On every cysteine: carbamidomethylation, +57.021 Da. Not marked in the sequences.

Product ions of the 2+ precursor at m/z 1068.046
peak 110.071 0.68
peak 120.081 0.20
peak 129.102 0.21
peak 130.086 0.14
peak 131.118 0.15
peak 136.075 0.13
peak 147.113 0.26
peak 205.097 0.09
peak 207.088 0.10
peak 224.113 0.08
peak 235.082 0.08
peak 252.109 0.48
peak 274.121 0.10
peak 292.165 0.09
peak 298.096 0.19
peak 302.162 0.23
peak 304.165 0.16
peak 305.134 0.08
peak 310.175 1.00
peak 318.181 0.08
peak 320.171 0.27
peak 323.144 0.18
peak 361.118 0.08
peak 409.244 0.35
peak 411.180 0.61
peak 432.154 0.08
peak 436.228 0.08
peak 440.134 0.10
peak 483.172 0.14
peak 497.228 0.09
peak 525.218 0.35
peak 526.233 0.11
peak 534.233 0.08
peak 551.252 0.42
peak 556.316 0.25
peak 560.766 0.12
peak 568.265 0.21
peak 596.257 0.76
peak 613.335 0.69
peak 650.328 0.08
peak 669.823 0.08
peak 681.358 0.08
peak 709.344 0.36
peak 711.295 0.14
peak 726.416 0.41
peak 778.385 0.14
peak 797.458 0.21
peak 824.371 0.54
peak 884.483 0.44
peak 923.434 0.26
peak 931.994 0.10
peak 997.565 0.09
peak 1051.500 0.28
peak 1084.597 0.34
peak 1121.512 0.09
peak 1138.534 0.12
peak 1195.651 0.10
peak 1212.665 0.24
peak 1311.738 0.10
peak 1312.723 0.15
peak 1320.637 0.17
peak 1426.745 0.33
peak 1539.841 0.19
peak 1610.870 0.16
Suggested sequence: LCHNALDVQSLSALGFVYK
Conf.: firm, 99%
Modified residues: only the fixed ones
Molecular formula: C96H151N25O28S
Calculated mass: 2134.0881 Da
Intensity explained: 82%
Bonds covered: 17 of 18
Observed mass: 2134.077 Da
Residues whose order the peaks leave open: L1-C2
Fragment annotation: 147.113 -> y1; 310.175 -> y2; 409.244 -> y3; 556.316 -> y4; 613.335 -> y5; 726.416 -> y6; 797.458 -> y7; 884.483 -> y8; 997.565 -> y9; 1084.597 -> y10; 1212.665 -> y11; 1311.738 -> y12; 1426.745 -> y13; 1539.841 -> y14; 1610.870 -> y15; 274.121 -> b2; 411.180 -> b3; 525.218 -> b4; 596.257 -> b5; 709.344 -> b6; 824.371 -> b7; 923.434 -> b8; 1051.500 -> b9; 1138.534 -> b10; 669.823 -> b12 2+; 129.102 -> y1-H2O; 130.086 -> y1-NH3; 292.165 -> y2-H2O; 1195.651 -> y11-NH3; 1121.512 -> b10-NH3; 560.766 -> b10-H2O 2+; 1320.637 -> b12-H2O; 497.228 -> a4; 568.265 -> a5; 205.097 -> int GF; 224.113 -> int HN-CO; 252.109 -> int HN; 298.096 -> int CH; 304.165 -> int GFV; 318.181 -> int LGF; 323.144 -> int HNA; 436.228 -> int HNAL; 110.071 -> immonium H; 120.081 -> immonium F; 136.075 -> immonium Y

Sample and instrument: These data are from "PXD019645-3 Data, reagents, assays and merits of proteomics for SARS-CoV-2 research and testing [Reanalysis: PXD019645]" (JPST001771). Sample conditions: material: cells. Digest: trypsin. The peptides were measured on Orbitrap Fusion Lumos.